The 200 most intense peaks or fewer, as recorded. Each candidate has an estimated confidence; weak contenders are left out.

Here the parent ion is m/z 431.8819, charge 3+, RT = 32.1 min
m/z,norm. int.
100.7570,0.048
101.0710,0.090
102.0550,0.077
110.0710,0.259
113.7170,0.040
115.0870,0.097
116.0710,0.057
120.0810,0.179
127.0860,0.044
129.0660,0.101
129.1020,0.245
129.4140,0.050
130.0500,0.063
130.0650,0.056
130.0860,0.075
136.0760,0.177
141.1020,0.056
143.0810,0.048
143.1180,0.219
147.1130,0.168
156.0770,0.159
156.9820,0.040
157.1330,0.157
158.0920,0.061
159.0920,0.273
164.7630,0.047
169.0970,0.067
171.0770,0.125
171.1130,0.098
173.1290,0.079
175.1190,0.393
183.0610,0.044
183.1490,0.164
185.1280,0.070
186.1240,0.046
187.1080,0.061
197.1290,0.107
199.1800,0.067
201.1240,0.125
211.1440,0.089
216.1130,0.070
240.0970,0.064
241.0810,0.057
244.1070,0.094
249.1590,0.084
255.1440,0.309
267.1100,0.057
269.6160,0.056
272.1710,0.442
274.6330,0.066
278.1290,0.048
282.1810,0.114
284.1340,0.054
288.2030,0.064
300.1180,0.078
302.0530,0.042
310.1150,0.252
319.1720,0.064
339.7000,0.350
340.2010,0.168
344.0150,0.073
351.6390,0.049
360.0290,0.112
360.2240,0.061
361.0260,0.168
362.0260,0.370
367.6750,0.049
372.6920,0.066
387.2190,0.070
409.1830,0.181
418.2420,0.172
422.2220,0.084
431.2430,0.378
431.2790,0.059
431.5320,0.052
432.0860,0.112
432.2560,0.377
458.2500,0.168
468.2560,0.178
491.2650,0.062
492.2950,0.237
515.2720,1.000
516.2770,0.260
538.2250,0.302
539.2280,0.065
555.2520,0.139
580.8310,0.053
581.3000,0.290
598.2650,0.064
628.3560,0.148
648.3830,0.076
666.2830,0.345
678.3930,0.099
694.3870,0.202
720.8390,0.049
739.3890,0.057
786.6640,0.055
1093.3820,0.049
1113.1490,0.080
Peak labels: 175.12 -> y1 | 272.17 -> y2 | 458.25 -> y3 | 515.27 -> y4 | 628.36 -> y5 | 310.12 -> b3 | 409.18 -> b4 | 538.23 -> b5 | 269.62 -> b5 2+ | 666.28 -> b6 | 158.09 -> y1-NH3 | 255.14 -> y2-NH3 | 739.39 -> y6-NH3 | 101.07 -> immonium Q | 102.06 -> immonium E | 110.07 -> immonium H | 159.09 -> immonium W | 516.28 -> y4 isotope | 539.23 -> b5 isotope
Proposed peptide: DGHVEQLGWPR
Confidence in the match: 0.99
PTMs: none
Calculated mass: 1292.6262 Da
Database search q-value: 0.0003
From protein: Conserved protein (Rv3169, O53319)
Position in protein: 238-248
Protein's organism: Mycobacterium tuberculosis
Precursor neutral mass: 1292.624 Da
Order not fixed by the main ion series: D1-H3

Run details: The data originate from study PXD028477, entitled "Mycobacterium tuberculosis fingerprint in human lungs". Organisms in this study: Homo sapiens and Mycobacterium tuberculosis H37Rv. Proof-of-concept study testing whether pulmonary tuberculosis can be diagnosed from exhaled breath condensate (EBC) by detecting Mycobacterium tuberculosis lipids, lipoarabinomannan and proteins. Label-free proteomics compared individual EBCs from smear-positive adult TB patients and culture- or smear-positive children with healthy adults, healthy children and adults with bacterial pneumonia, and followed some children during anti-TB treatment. The sample: material: exhaled breath condensate; extract: total protein, trypsin digest. Protease used: trypsin. Source instrument: Q Exactive HF-X.